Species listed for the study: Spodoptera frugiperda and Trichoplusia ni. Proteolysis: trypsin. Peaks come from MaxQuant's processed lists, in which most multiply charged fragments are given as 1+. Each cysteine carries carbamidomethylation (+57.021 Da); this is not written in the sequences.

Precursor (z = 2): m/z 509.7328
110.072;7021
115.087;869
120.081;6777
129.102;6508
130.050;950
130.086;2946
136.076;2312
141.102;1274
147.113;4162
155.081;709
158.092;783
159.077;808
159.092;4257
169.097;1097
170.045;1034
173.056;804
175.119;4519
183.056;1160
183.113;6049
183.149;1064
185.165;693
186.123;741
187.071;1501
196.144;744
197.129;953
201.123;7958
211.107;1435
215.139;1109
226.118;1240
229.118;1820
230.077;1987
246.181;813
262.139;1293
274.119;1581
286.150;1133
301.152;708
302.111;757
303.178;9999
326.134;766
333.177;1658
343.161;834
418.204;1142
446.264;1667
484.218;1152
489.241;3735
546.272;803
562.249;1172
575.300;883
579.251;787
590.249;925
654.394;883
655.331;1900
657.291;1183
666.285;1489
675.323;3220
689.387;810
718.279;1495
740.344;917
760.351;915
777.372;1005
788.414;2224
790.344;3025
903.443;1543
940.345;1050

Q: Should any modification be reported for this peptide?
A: None to report.

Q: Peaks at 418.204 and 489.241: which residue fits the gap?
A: The residue matching the gap of 71.037 is alanine (A), residue mass 71.037.

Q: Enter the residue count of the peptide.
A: A total of 8 residues.

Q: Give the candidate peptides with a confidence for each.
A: EVDWADQR
Match confidence: 99%

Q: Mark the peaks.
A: 303.178 -> y2; 201.123 -> a2; 175.119 -> y1; 159.092 -> imm. W; 489.241 -> y4; 675.323 -> y5; 790.344 -> y6; 229.118 -> b2; 211.107 -> b2-18; 418.204 -> y3; 286.150 -> y2-17; 158.092 -> y1-17; 326.134 -> b3-18

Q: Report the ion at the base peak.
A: The peak at m/z 303.178 belongs to y2, i.e. the last 2 residues (QR), charge 1+.